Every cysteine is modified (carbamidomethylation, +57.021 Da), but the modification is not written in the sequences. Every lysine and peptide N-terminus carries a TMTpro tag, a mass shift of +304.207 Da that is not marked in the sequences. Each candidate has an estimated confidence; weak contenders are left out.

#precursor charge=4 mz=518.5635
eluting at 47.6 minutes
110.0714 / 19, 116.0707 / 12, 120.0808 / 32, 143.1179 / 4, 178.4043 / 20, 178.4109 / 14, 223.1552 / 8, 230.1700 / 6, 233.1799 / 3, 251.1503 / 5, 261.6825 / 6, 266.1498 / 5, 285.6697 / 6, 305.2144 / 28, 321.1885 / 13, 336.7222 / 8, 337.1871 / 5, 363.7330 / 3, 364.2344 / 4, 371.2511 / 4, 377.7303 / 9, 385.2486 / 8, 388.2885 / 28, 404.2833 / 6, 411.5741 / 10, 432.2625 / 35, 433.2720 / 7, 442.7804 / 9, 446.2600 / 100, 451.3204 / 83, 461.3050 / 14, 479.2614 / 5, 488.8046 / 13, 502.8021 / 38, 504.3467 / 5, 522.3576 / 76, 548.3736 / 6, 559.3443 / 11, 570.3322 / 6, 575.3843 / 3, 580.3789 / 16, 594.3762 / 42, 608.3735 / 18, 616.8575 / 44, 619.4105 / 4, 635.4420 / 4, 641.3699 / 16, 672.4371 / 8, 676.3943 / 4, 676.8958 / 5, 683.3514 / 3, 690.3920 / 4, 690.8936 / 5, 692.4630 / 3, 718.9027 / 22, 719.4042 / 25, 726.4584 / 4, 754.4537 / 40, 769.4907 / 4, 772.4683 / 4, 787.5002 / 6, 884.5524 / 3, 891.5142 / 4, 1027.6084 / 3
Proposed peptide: QHAIHIIDFGLAK [almost certain]
Modifications: only the fixed ones
Calculated mass: 2070.2235 Da
Precursor error: +0.7 ppm
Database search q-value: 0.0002
Source protein: Casein kinase I isoform gamma-2 (CSNK1G2, P78368)
Species: Homo sapiens
Peaks accounted for: immonium H = 110.0714, immonium F = 120.0808, IH-CO internal = 223.1552, IH internal = 251.1503, y2 2+ = 261.6825, b2 2+ = 285.6697, intact tag = 305.2144, b3 2+ = 321.1885, IHI internal = 364.2344, b4 2+ = 377.7303, b8 3+ = 411.5741, b1 = 433.2720, b5 2+ = 446.2600, y1 = 451.3204, HIID internal = 479.2614, b6 2+ = 502.8021, y2-H2O = 504.3467, y2 = 522.3576, b7 2+ = 559.3443, b2 = 570.3322, b8 2+ = 616.8575, y3 = 635.4420, b3 = 641.3699, b9 2+ = 690.3920, b9 2+ M+1 = 690.8936, y4 = 692.4630, b10 2+ = 718.9027, b10 2+ M+1 = 719.4042, a4 = 726.4584, b4 = 754.4537, b5 = 891.5142

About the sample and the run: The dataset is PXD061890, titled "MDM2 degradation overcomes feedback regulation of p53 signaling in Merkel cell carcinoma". The sample derives from Homo sapiens. Digestion of the proteins employed trypsin. Setup: Orbitrap Fusion Lumos, HCD.